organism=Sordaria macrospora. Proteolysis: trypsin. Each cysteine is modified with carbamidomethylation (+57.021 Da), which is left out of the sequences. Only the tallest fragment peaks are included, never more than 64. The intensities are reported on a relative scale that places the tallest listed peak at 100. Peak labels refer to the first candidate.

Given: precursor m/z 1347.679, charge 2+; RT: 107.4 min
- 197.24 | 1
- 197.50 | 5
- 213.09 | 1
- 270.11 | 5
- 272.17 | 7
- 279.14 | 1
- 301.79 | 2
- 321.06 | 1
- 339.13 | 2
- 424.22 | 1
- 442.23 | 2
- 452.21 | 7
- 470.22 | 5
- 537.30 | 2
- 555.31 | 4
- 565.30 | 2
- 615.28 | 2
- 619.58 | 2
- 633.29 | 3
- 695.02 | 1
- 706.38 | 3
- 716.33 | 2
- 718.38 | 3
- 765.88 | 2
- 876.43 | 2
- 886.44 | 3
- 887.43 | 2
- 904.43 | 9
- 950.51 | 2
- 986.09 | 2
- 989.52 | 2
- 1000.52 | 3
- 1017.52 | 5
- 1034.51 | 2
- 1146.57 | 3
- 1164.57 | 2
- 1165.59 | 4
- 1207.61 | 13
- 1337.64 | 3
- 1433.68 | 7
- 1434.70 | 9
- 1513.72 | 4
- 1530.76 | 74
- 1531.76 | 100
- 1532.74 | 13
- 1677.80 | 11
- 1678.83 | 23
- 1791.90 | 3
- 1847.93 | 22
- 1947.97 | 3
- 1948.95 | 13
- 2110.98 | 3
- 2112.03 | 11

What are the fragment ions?
272.17 y2+, 706.38 y6+, 950.51 y8+, 1207.61 y11+, 1433.68 y13+, 1530.76 y14+, 765.88 y14++, 1677.80 y15+, 1847.93 y17+, 1948.95 y18+, 2112.03 y19+, 470.22 b5+, 904.43 b9+, 1017.52 b10+, 1164.57 b11+, 1513.72 y14-NH3+, 887.43 y16-NH3++, 452.21 b5-H2O+, 565.30 b6-H2O+, 886.44 b9-H2O+, 1146.57 b11-H2O+, 989.52 a10+, 213.09 PD internal, 1531.76 y14+ 13C

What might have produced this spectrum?
LPDGSIYTGLFPPEGAEMLGTLYPR
Est. probability: 99%

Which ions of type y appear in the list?
y2, y6, y8, y11, y13, y14, y15, y17, y18 and y19.

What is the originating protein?
Glucose-methanol-choline oxidoreductase N-terminal domain-containing protein (SMACR_05626, A0A8S8ZNN4), residues 105 to 129.

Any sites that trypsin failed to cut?
No, none.